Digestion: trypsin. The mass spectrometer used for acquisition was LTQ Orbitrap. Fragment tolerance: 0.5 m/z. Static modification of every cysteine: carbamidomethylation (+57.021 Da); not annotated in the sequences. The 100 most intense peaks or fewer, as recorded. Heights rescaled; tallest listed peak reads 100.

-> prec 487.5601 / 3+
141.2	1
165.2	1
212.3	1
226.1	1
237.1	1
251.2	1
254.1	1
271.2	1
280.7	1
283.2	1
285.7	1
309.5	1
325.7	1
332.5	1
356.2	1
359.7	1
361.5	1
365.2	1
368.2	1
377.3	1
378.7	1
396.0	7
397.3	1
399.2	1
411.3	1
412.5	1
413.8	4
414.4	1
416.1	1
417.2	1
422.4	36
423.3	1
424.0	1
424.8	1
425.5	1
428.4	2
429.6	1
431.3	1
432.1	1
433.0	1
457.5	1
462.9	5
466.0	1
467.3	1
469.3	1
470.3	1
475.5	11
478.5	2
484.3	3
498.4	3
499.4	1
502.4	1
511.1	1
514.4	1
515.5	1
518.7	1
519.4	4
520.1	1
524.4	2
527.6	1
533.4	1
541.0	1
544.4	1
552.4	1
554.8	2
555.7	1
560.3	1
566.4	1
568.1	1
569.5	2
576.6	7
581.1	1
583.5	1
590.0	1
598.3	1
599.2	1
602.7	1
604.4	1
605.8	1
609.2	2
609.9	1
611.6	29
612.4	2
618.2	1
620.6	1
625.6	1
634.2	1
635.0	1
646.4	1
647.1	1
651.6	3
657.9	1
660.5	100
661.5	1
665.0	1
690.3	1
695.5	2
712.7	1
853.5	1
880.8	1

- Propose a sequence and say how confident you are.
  {"AS[Phospho]ANLGRVS[Phospho]ANLK": "secure, 99%"}

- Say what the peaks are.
  a4+ 396.0 | y8-H3PO4++ 413.8 | y8++ 462.9 | y9++ 519.4 | y10++ 576.6 | y11++ 611.6

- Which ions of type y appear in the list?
  y8, y9, y10 and y11.

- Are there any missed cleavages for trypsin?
  1; cleavage was missed after R7.

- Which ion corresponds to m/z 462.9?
  m/z 462.9 is identified as y8++, representing the last 8 residues (GRVSANLK), charge 2+.